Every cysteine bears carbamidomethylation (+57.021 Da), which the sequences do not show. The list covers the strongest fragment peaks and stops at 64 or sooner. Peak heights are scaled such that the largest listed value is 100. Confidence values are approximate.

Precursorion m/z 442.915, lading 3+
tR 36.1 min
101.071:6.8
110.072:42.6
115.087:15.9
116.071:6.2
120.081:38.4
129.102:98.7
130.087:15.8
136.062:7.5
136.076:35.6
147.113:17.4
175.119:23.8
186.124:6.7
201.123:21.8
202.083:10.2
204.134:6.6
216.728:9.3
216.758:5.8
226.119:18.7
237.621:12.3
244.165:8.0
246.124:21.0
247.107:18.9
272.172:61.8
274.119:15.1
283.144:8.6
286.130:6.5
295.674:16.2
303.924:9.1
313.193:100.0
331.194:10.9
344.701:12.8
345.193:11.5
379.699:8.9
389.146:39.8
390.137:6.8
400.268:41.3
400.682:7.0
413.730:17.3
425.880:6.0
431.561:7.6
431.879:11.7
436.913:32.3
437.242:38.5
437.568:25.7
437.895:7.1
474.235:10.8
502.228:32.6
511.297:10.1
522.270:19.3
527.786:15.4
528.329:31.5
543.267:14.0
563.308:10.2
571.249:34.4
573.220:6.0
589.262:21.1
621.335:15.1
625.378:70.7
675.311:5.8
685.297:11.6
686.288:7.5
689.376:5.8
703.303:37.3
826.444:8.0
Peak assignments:
147.113,y1+ +K
204.134,y2+ +G
522.270,y5+ +NGF
621.335,y6+ +V
379.699,y7++ +H
129.102,y1-H2O+
130.087,y1-NH3+
186.124,y2-H2O+
689.376,b6-NH3+
344.701,b6-H2O++
345.193,b6-NH3++
101.071,a1+
436.913,precursor-H2O+++
437.242,precursor-NH3+++
110.072,immonium H
120.081,immonium F
Call: QNKVVHVNGFGK (prob. 0.90)
Modified residues: none
Molecular formula: C59H95N19O16
Calculated monoisotopic mass: 1325.7204 Da
Share of listed intensity explained: 29%
Bond coverage: 5 of 11
Protein: Dihydrolipoyl dehydrogenase, mitochondrial (Dld, O08749)
Location: 144-155
Residues whose order the peaks leave open: Q1-V5, N8-F10

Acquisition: Origin (species): Mus musculus. Recorded for this sample: genotype: wild type; health: healthy. The proteins were cleaved with trypsin. MS/MS on Q Exactive HF-X, fragmentation by HCD.